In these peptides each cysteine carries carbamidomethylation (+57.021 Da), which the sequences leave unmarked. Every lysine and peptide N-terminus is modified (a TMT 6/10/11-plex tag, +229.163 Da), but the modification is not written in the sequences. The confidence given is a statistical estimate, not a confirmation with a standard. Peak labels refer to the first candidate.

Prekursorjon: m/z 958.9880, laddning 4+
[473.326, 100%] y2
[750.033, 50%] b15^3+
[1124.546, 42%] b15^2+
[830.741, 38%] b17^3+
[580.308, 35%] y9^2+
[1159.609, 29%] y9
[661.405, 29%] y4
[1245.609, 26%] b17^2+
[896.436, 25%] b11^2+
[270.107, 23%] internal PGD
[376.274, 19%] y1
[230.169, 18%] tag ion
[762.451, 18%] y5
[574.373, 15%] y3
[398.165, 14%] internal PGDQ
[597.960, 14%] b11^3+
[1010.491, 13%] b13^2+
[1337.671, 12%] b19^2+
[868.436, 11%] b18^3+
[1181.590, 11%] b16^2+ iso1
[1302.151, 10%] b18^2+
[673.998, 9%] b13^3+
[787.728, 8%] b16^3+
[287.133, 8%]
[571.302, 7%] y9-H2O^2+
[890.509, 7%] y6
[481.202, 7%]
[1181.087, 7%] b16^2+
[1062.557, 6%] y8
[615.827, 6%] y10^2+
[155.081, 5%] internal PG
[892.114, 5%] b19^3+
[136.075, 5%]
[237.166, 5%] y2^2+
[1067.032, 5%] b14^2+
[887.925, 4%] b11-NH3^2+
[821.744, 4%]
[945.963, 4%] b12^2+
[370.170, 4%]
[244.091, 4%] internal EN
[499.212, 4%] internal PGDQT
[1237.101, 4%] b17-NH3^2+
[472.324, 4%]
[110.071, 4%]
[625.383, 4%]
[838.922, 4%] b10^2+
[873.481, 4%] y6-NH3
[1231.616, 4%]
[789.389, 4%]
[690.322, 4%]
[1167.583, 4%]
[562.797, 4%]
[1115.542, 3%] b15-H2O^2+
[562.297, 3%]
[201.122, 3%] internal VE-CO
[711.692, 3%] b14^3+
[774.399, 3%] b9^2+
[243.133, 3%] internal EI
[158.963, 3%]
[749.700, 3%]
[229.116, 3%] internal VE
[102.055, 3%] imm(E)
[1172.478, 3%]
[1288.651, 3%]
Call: ERENSESKEEDVEIDIELAPGDQTSTPK (prob. 0.99)
Mods: only the fixed ones | Monoisotopic mass: 3831.9470 Da | Precursor mass error: -6.3 ppm | Share of listed intensity explained: 90% | Backbone bonds with an ion: 18 of 27 | From protein: Transformation/transcription domain-associated protein (Trrap, Q80YV3) | Residues: 1247-1274 | Protein's organism: Mus musculus

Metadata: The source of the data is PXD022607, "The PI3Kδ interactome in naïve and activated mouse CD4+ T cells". Organism of origin: Mus musculus. Conditions of this sample: material: CD4+ T cell blasts; extract: streptavidin affinity purification; mixed: p110δ-AviTag vs control pull-down, unstimulated vs TCR-stimulated. Cleaved with trypsin. Instrument: Q Exactive Plus (fragmentation by HCD).